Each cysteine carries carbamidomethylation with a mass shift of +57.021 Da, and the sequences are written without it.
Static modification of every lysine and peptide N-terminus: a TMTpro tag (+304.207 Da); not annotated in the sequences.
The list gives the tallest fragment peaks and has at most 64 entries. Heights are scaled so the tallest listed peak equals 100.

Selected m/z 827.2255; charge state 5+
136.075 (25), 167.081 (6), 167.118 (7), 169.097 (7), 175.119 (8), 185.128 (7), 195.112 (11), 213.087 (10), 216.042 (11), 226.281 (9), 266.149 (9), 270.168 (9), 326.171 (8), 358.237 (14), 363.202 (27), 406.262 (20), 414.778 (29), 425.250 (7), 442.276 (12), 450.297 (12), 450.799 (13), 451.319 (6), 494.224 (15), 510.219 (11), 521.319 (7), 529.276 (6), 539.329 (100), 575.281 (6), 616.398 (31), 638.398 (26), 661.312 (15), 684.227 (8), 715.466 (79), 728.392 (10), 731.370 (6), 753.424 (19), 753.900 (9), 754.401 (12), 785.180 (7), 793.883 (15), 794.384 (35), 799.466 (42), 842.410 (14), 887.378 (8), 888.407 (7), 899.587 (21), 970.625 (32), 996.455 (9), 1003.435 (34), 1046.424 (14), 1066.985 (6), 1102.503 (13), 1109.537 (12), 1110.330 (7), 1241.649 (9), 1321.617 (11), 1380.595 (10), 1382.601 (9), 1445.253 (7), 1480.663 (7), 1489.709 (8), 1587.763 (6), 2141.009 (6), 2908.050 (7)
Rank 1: TPLVLAAPPPDSPPAEDVYDVPPPAPDLY[Phospho]DVPPGLR
Conf.: probable, 90%
Not ruled out: -
Modifications: phosphorylation on Y29
Formula: C182[13C]7H289N40[15N]2O59P
Theoretical neutral mass: 4131.0818 Da
Mass error: +2.2 ppm
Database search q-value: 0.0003
Protein match: Breast cancer anti-estrogen resistance protein 1 (BCAR1, P56945)
Taxon: Homo sapiens
Measured neutral mass: 4131.091 Da
Order not fixed by the main ion series: P2-L3, L5-A6, P8-V21, P24-A25, P26-D27, P33-L35
Peak identities:
- 175.12: y(1)+
- 442.28: y(4)+
- 539.33: y(5)+
- 270.17: y(5)++
- 638.40: y(6)+
- 753.42: y(7)+
- 996.46: y(8)+
- 1109.54: y(9)+
- 1321.62: y(11)+
- 661.31: y(11)++
- 1489.71: y(13)+
- 793.88: y(14)++
- 842.41: y(15)++
- 406.26: b(1)+
- 616.40: b(3)+
- 715.47: b(4)+
- 899.59: b(6)+
- 970.63: b(7)+
- 425.25: y(4)-NH3+
- 167.12: PP-CO internal
- 169.10: AP internal
- 185.13: LA internal
- 195.11: PP internal
- 213.09: PD internal
- 266.15: APP internal
- 326.17: PDL internal
- 363.20: APPP internal
- 494.22: PPPDS internal
- 510.22: PPAED internal
- 575.28: PPPAPD internal
- 684.23: PDLY[Phospho]D internal
- 136.08: Imm-Y
- 216.04: Imm-Y(ph)

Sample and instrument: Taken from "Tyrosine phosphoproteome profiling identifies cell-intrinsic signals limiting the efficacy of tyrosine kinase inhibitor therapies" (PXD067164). Species: Homo sapiens. Experimental condition: material: cultured cancer cells; medium: RPMI-1640 with 10% FBS; extract: phosphotyrosine peptide immunoprecipitation then Fe-NTA enrichment. Proteolysis: trypsin. Setup: Orbitrap Exploris 480, HCD.